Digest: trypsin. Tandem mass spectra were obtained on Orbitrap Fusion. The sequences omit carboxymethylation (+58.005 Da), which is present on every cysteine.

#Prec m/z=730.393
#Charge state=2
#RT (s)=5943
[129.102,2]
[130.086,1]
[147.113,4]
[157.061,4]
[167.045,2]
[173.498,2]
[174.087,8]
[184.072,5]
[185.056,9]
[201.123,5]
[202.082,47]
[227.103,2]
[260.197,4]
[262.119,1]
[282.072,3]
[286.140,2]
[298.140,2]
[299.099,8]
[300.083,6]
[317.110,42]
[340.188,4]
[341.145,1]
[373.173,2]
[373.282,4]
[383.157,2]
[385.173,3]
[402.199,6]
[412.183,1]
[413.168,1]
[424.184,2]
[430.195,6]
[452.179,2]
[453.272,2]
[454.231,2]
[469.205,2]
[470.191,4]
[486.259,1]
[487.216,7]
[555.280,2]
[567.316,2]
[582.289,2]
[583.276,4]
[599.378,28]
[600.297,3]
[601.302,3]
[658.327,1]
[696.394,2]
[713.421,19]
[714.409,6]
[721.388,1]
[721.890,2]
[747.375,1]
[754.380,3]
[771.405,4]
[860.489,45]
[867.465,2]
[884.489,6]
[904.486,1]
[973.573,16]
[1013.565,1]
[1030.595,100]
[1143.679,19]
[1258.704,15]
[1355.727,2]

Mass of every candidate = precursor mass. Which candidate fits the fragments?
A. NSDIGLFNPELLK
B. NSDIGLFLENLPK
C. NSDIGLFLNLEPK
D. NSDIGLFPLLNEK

The peptide is NSDIGLFNPELLK (A). b and y ions with a match: 16 for A, 13 for B, 13 for C and 13 for D.

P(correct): 99%
Peak labels: 147.11 is y1 +K, 260.20 is y2 +L, 373.28 is y3 +L, 599.38 is y5 +PE, 713.42 is y6 +N, 860.49 is y7 +F, 973.57 is y8 +L, 1030.60 is y9 +G, 1143.68 is y10 +I, 1258.70 is y11 +D, 202.08 is b2 +NS, 317.11 is b3 +D, 430.20 is b4 +I, 487.22 is b5 +G, 600.30 is b6 +L, 747.38 is b7 +F, 129.10 is y1-H2O, 130.09 is y1-NH3, 696.39 is y6-NH3, 1013.57 is y9-NH3, 184.07 is b2-H2O, 185.06 is b2-NH3, 299.10 is b3-H2O, 300.08 is b3-NH3, 412.18 is b4-H2O, 413.17 is b4-NH3, 469.21 is b5-H2O, 470.19 is b5-NH3, 582.29 is b6-H2O, 583.28 is b6-NH3, 174.09 is a2, 402.20 is a4, 721.39 is parent-H2O^2+, 227.10 is int. PE, 262.12 is int. FN, 286.14 is int. DIG, 340.19 is int. PEL, 341.15 is int. NPE, 373.17 is int. SDIG, 453.27 is int. PELL, 454.23 is int. NPEL, 721.89 is parent-H2O^2+ iso1